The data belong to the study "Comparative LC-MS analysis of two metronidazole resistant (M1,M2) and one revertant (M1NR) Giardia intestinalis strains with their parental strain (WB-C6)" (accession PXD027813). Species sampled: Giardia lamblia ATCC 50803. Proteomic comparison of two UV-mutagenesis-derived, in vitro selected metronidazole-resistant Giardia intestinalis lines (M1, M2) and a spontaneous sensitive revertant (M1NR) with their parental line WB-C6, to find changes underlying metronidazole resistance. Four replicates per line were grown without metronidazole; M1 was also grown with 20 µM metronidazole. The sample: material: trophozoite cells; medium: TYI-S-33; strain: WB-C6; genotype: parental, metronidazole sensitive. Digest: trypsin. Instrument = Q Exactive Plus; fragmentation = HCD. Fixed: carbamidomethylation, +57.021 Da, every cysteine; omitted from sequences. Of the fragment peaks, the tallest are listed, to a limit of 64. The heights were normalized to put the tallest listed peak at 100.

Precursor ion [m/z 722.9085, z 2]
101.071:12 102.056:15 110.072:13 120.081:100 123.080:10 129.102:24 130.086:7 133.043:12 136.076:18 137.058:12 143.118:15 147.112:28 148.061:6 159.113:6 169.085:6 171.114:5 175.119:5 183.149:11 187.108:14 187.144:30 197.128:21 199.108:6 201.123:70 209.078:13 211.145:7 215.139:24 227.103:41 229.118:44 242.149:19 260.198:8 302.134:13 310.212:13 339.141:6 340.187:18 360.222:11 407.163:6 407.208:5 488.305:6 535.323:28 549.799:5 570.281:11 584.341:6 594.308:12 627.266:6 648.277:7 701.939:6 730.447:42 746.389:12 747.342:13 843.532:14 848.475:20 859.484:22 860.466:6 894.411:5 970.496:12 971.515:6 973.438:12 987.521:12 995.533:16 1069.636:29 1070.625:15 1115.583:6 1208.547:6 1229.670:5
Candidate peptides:
  DLFPELPPIYLK | very strong, 99%
PTMs: none; Elemental formula: C72H109N13O18; Precursor error: +0.8 ppm; Matched intensity: 44%; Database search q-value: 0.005; Organism: Giardia intestinalis; Order taken from the database: D1-L2, P4-E5, P7-Y10
Interpreted peaks: 102.056 imm E, 120.081 imm F, 129.102 y1-H2O, 130.086 y1-NH3, 136.076 imm Y, 147.112 y1, 201.123 a2, 229.118 b2, 260.198 y2, 340.187 internal PEL, 535.323 y9 2+, 584.341 internal PPIYL, 730.447 y6, 843.532 y7, 1069.636 y9